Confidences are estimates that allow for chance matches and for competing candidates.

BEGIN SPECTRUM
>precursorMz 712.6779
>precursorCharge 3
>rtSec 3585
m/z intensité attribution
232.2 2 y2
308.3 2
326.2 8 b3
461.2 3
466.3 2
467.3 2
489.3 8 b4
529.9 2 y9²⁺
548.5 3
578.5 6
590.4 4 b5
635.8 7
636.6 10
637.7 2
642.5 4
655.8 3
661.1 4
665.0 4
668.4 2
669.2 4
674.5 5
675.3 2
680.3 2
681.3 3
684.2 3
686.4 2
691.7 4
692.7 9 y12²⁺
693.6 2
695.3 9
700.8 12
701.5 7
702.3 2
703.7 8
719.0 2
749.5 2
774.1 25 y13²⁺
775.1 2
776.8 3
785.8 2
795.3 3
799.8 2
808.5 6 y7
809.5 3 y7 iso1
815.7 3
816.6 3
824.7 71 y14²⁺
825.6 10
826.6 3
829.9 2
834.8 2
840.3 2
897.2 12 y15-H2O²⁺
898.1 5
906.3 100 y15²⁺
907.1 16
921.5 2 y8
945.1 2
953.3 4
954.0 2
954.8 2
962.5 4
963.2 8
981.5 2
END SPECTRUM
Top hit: DPIYTYNNPHIFISNN[Deamidated]GR (prob. 0.85); else DPIYTYNNPHIFISN[Deamidated]NGR (prob. 0.10)
Theoretical neutral mass: 2135.0072 Da
Mass error: +2.2 ppm
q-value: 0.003
From protein: Contactin (A0A8W8NK61)
Precursor neutral mass: 2135.012 Da
Order not shown by the fragments: D1-I3, N7-P9, F12-N16, G17-R18

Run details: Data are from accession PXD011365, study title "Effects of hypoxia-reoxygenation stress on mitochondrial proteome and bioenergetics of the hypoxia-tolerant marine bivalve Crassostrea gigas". Sampled organism(s): Magallana gigas. Conditions of this sample: material: gill mitochondria. Proteolytic enzyme: trypsin. Fragmented using CID. MS2 resolution: low (0.5 m/z tolerance).